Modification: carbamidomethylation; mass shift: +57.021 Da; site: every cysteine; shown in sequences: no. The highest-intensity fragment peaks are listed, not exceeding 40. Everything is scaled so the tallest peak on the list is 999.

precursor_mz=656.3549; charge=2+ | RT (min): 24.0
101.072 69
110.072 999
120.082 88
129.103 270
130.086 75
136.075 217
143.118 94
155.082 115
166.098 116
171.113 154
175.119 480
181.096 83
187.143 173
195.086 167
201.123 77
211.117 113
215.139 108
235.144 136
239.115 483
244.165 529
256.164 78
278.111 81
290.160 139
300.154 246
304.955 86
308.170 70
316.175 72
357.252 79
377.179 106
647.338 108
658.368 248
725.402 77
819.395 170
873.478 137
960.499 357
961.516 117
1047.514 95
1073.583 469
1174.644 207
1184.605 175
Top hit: HTLSGGTEQLLR
P(correct): 90%
Chemical formula: C55H94N18O19; Calculated monoisotopic mass: 1310.6943 Da; Explained intensity: 49%; Bonds covered: 5 of 11; Protein: Steroid C26-monooxygenase (cyp142, P9WPL5); Protein positions: 237-248; Taxon: Mycobacterium tuberculosis; Neutral mass: 1310.695 Da
Identified fragments: Imm-H = 110.072; b2 = 239.115; y1 = 175.119; y10 = 1073.583; y9 = 960.499; y11 = 1174.644; int. TL-CO = 187.143; y8 = 873.478; a2 = 211.117; int. TL = 215.139; parent-H2O++ = 647.338; int. LS = 201.123; Imm-Q = 101.072

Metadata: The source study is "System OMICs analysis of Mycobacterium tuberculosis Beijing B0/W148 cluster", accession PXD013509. Organism of origin: Mycobacterium tuberculosis. Sample conditions: material: cells; medium: Middlebrook 7H9 with OADC; extract: whole-cell lysate, in-gel trypsin digest. The proteins underwent trypsin digestion. Data were collected on Q Exactive.